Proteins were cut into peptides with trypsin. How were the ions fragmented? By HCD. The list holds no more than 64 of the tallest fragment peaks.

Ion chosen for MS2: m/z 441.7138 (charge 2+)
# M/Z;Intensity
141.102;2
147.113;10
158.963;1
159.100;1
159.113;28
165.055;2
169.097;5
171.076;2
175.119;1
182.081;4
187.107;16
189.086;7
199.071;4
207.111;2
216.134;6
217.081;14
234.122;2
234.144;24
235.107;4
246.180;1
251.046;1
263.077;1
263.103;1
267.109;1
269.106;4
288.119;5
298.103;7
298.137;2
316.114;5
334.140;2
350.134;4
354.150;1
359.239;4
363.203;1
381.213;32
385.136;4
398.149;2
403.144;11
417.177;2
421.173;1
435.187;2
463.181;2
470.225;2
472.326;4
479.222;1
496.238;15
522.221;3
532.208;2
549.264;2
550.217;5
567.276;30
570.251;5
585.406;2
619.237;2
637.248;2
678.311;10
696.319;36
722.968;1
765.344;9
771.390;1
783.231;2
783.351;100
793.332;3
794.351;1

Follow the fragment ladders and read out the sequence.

Taking the precursor at m/z 441.7138 with its charge of 2+, we get a neutral mass of 881.413 Da.

Starting from water plus a proton (19.018), the y series reads from the C-terminus:
y1 147.113: +128.095 = K
y2 234.144: +87.031 = S
y3 381.213: +147.069 = F
y4 496.238: +115.025 = D
y5 567.276: +71.038 = A
y6 696.319: +129.043 = E
y7 783.351: +87.032 = S
MH+ minus the last y ion: 99.07 = V

The peptide VSEADFSK is the match, with a theoretical mass of 881.413 Da.

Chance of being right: 0.99
Annotation:
ion	m/z
y1	147.113
a2	159.113
b2-H2O	169.097
b2	187.107
internal SE-CO	189.086
internal SE-H2O	199.071
internal FS-CO	207.111
y2-H2O	216.134
internal SE	217.081
y2	234.144
internal FS	235.107
internal DF	263.103
internal SEA	288.119
internal EAD-H2O	298.103
b3-H2O	298.137
internal EAD	316.114
internal ADF	334.140
internal DFS	350.134
y3-H2O	363.203
y3	381.213
internal SEAD	403.144
internal ADFS	421.173
internal EADF	463.181
y4	496.238
y5-H2O	549.264
y5	567.276
y6-H2O	678.311
y6	696.319
y7-H2O	765.344
y7	783.351